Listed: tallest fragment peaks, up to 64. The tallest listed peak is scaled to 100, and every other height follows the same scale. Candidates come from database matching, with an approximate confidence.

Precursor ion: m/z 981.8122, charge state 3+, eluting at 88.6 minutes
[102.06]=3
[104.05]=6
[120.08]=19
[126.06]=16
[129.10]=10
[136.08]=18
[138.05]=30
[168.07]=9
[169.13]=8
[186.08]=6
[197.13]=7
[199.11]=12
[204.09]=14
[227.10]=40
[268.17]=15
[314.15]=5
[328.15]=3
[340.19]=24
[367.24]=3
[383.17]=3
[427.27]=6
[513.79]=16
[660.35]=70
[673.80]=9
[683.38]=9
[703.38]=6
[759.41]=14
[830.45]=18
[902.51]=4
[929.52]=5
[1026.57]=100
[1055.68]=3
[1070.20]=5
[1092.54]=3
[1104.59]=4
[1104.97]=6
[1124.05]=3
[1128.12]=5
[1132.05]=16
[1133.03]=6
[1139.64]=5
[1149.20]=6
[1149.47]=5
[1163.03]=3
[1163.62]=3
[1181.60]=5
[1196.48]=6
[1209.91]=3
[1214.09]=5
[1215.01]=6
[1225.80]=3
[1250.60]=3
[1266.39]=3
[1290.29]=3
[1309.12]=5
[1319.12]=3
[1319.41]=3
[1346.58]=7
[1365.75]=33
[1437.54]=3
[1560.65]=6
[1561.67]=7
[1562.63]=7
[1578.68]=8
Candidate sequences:
- GGAGASAFEQADLNGMTPELPVAVPSGPFR (prob. 90%)
Calculated mass: 2942.4233 Da; Precursor error: -2.9 ppm; Cleavages seen: 8 of 29; Source protein: Rho GTPase-activating protein 45 (ARHGAP45, Q92619); Position in protein: 663-692; Residues whose order the peaks leave open: G1-A5, S6-G15, M16-T17, P18-L20, P25-R30
Identified fragments: imm(E) (102.06) | imm(M) (104.05) | imm(F) (120.08) | int(PV-CO) (169.13) | int(PV) (197.13) | int(TP) (199.11) | int(PE) (227.10) | int(PVA) (268.17) | b5 (314.15) | int(TPE) (328.15) | int(PEL) (340.19) | int(PVAV) (367.24) | b6-H2O (383.17) | y10^2 (513.79) | y6 (660.35) | y13^2 (683.38) | y7 (759.41) | y8 (830.45) | y9 (929.52) | y10 (1026.57) | b15 (1346.58) | y13 (1365.75) | b17-NH3 (1561.67) | b17 (1578.68)

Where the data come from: The sample under study is from Homo sapiens. Sample conditions: extract: K-GG peptide immunoprecipitation; dose: 5 mg protein input. For these spectra the fragmentation method was HCD.